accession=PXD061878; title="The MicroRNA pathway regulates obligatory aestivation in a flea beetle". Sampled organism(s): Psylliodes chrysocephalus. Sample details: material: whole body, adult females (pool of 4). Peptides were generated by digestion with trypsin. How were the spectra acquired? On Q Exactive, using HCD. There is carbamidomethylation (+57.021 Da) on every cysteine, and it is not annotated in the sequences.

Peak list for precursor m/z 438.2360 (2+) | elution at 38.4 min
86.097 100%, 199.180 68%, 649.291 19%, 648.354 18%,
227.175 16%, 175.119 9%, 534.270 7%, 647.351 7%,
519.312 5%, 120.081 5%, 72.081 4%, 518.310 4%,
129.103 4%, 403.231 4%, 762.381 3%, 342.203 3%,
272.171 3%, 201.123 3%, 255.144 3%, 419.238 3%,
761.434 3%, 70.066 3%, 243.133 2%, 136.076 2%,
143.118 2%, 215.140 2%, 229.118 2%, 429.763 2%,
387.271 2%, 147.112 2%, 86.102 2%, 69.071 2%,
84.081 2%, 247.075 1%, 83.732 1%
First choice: LLDMIDR
Posterior probability: 98%
Theoretical neutral mass: 874.4582 Da | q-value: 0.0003 | Source protein: RNA helicase (PSYICH_LOCUS380, A0A9P0CH53) | Precursor neutral mass: 874.457 Da | Order not fixed by the main ion series: I5-D6
Assignments:
86.10	L/I immonium
175.12	y1
199.18	a2
201.12	internal LD-CO
227.18	b2
229.12	internal LD
247.08	internal DM
342.20	b3
403.23	y3
534.27	y4
762.38	y6